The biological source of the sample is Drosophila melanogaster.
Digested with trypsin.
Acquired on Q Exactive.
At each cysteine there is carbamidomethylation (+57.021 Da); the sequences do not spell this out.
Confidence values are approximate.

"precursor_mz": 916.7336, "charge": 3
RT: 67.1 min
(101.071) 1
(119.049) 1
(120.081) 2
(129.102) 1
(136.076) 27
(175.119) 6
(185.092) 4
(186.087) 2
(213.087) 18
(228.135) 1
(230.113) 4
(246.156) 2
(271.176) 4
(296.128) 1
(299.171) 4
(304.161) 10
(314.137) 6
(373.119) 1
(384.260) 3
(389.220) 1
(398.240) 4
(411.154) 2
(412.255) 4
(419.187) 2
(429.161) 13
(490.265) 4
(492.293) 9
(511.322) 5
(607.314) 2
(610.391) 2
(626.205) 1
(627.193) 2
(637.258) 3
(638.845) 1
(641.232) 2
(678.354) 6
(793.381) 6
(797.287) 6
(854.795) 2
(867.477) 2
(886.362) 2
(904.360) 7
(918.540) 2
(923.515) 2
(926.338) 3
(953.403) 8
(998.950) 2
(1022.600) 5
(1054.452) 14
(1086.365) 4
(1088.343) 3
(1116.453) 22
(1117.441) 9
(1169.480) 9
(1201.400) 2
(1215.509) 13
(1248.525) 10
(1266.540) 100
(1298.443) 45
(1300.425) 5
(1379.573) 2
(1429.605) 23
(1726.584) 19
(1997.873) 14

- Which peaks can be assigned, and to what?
  175.119 y1+ +R; 304.161 y2+ +E; 419.187 y3+ +D; 637.258 y5+ +SM; 797.287 y6+ +C; 926.338 y7+ +E; 1086.365 y8+ +C; 1201.400 y9+ +D; 1298.443 y10+ +P; 1726.584 y14+; 186.087 b3+ +GAG; 299.171 b4+ +L; 412.255 b5+ +I; 511.322 b6+ +V; 610.391 b7+ +V; 1022.600 b11+; 854.795 y14-H2O++; 101.071 a2+; 271.176 a4+; 384.260 a5+; 373.119 int. PDC; 429.161 int. PDTD

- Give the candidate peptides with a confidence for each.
  GAGLIVVQGQVPDTDPDCECSMDER
Match confidence: 0.99
Competing matches: none found

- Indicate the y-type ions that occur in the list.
  y1, y2, y3, y5, y6, y7, y8, y9, y10 and y14.